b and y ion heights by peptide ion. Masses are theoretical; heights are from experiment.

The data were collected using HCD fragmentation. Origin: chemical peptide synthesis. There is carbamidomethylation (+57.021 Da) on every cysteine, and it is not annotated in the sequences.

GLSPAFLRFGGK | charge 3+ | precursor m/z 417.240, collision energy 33
1. 147.113 | 90 y1
2. 171.113 | 659 b2
3. 204.134 | 80 y2
4. 258.145 | 120 b3
5. 261.156 | 90 y3
6. 339.208 | 60 y6^2
7. 355.198 | 10 b4
8. 408.224 | 130 y4
9. 412.742 | 400 y7^2
10. 448.261 | 569 y8^2
11. 496.787 | 999 y9^2
12. 540.303 | 360 y10^2
13. 564.325 | 250 y5
14. 677.409 | 569 y6
15. 824.478 | 969 y7
16. 895.515 | 969 y8
17. 992.568 | 50 y9

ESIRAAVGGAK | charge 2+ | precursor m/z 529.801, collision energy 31
1. 147.113 | 999 y1
2. 218.150 | 222 y2
3. 275.171 | 111 y3
4. 332.193 | 444 y4
5. 431.261 | 111 y5
6. 465.280 | 444 y10^2
7. 573.336 | 111 y7
8. 727.410 | 333 b7
9. 784.431 | 111 b8
10. 841.453 | 444 b9
11. 912.490 | 888 b10

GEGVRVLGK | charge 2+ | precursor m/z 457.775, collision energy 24
1. 147.113 | 310 y1
2. 187.071 | 380 b2
3. 204.134 | 539 y2
4. 244.093 | 60 b3
5. 317.218 | 170 y3
6. 364.742 | 969 y7^2
7. 416.287 | 50 y4
8. 429.264 | 200 y8^2
9. 499.262 | 70 b5
10. 572.388 | 200 y5
11. 598.331 | 180 b6
12. 711.415 | 999 b7
13. 728.478 | 759 y7
14. 768.436 | 749 b8

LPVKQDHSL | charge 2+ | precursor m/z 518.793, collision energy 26
1. 211.144 | 100 b2
2. 219.134 | 80 y2
3. 310.213 | 30 b3
4. 356.193 | 40 y3
5. 409.730 | 110 b7^2
6. 413.725 | 40 y7^2
7. 438.307 | 30 b4
8. 453.246 | 320 b8^2
9. 462.251 | 999 y8^2
10. 566.366 | 20 b5
11. 599.278 | 40 y5
12. 681.393 | 40 b6
13. 727.373 | 140 y6
14. 818.452 | 80 b7
15. 826.442 | 160 y7
16. 923.495 | 110 y8

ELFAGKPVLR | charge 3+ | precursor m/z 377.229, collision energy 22
1. 175.119 | 20 y1
2. 242.666 | 120 y4^2
3. 243.134 | 40 b2
4. 288.203 | 40 y2
5. 306.713 | 50 y5^2
6. 335.224 | 300 y6^2
7. 370.742 | 999 y7^2
8. 387.271 | 30 y3
9. 444.277 | 849 y8^2
10. 484.324 | 619 y4
11. 500.819 | 30 y9^2
12. 669.441 | 60 y6

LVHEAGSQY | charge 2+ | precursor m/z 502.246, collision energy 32
1. 182.081 | 999 y1
2. 213.160 | 60 b2
3. 304.164 | 30 b6^2
4. 310.140 | 30 y2
5. 347.680 | 70 b7^2
6. 350.219 | 420 b3
7. 396.170 | 20 y7^2
8. 411.709 | 30 b8^2
9. 479.261 | 390 b4
10. 550.298 | 320 b5
11. 607.320 | 480 b6
12. 694.352 | 410 b7
13. 791.332 | 20 y7
14. 822.410 | 210 b8

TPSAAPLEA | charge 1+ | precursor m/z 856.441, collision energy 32
1. 199.108 | 130 b2
2. 219.098 | 110 y2
3. 286.140 | 70 b3
4. 332.182 | 100 y3
5. 357.177 | 410 b4
6. 428.214 | 659 b5
7. 429.234 | 999 y4
8. 500.271 | 220 y5
9. 525.267 | 70 b6
10. 638.351 | 70 b7
11. 755.393 | 50 y8
12. 767.393 | 100 b8

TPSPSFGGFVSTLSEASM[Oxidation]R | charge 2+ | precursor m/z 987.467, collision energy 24
1. 199.108 | 182 b2
2. 286.140 | 91 b3
3. 480.223 | 182 y4
4. 617.293 | 91 b6
5. 696.298 | 182 y6
6. 844.901 | 999 y16^2
7. 888.417 | 454 y17^2
8. 910.430 | 91 y8
9. 936.943 | 272 y18^2
10. 977.473 | 91 b10
11. 997.462 | 545 y9
12. 1096.530 | 272 y10
13. 1243.599 | 91 y11
14. 1300.620 | 91 y12
15. 1357.642 | 272 y13
16. 1688.795 | 91 y16

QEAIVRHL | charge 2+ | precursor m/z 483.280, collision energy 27
1. 132.102 | 370 y1
2. 258.108 | 290 b2
3. 269.161 | 160 y2
4. 319.211 | 100 y5^2
5. 329.146 | 190 b3
6. 354.729 | 150 y6^2
7. 417.733 | 490 b7^2
8. 425.262 | 330 y3
9. 524.330 | 769 y4
10. 637.414 | 400 y5
11. 708.452 | 999 y6
12. 837.494 | 180 y7

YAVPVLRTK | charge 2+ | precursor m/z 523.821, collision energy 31
1. 235.108 | 579 b2
2. 334.176 | 60 b3
3. 357.237 | 340 y6^2
4. 404.262 | 20 y3
5. 406.771 | 100 y7^2
6. 517.346 | 50 y4
7. 616.414 | 50 y5
8. 713.467 | 999 y6
9. 812.535 | 70 y7
10. 883.572 | 20 y8